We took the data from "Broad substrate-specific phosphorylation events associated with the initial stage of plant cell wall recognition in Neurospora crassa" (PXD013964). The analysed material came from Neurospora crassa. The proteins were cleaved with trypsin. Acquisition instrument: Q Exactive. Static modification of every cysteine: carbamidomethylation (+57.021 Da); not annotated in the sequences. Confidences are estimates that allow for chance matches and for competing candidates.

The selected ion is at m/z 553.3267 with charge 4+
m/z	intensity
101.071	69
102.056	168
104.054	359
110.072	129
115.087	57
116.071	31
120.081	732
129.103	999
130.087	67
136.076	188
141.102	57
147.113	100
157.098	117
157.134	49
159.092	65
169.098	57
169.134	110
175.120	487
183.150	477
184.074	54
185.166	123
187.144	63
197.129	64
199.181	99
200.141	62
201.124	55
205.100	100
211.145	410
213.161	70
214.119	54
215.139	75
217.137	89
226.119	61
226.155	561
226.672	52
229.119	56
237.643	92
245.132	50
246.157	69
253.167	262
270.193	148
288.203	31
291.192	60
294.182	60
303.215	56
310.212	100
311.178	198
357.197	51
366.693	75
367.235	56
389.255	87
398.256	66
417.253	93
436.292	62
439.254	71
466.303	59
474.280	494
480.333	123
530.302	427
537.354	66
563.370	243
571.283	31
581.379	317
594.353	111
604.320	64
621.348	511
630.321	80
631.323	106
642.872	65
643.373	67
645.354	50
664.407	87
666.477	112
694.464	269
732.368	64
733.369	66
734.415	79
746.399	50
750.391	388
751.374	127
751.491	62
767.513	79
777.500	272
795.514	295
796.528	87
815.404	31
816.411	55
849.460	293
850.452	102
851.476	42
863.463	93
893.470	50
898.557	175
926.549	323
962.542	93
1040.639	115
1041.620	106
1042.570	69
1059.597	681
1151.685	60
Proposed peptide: LRPLTLTMPKPLVEFGNKR (0.99)
Elemental formula: C101H172N28O25S; Intensity explained: 70%; Backbone bonds with an ion: 16 of 18; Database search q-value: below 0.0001; From protein: Mannose-1-phosphate guanyltransferase (mpg-1, Q7RVR8); Neutral mass: 2209.278 Da
Marked peaks:
m/z 102.056: imm E
m/z 104.054: imm M
m/z 120.081: imm F
m/z 175.120: y1
m/z 183.150: int. PL-28
m/z 185.166: int. LV-28
m/z 187.144: int. LT-28
m/z 197.129: int. LT-18
m/z 201.124: int. VE-28
m/z 211.145: int. PL
m/z 213.161: int. LV
m/z 215.139: int. LT
m/z 226.155: int. PK
m/z 229.119: int. VE
m/z 237.643: y4(2+)
m/z 253.167: b2-17
m/z 270.193: b2
m/z 291.192: b5(2+)
m/z 303.215: y2
m/z 310.212: int. PLV
m/z 311.178: y5(2+)
m/z 357.197: int. MPK
m/z 366.693: y6-18(2+)
m/z 389.255: b7-18(2+)
m/z 398.256: b7(2+)
m/z 417.253: y3
m/z 436.292: int. PKPL
m/z 439.254: int. PLVE
m/z 474.280: y4
m/z 480.333: b4
m/z 530.302: y9(2+)
m/z 563.370: b5-18
m/z 581.379: b5
m/z 594.353: y10(2+)
m/z 604.320: y5-17
m/z 621.348: y5
m/z 642.872: y11(2+)
m/z 643.373: y11(2+) iso1
m/z 664.407: int. PKPLVE
m/z 694.464: b6
m/z 733.369: y6-17
m/z 750.391: y6
m/z 767.513: a7
m/z 777.500: b7-18
m/z 795.514: b7
m/z 849.460: y7
m/z 898.557: a8
m/z 926.549: b8
m/z 962.542: y8
m/z 1042.570: y9-17
m/z 1059.597: y9
m/z 1151.685: b10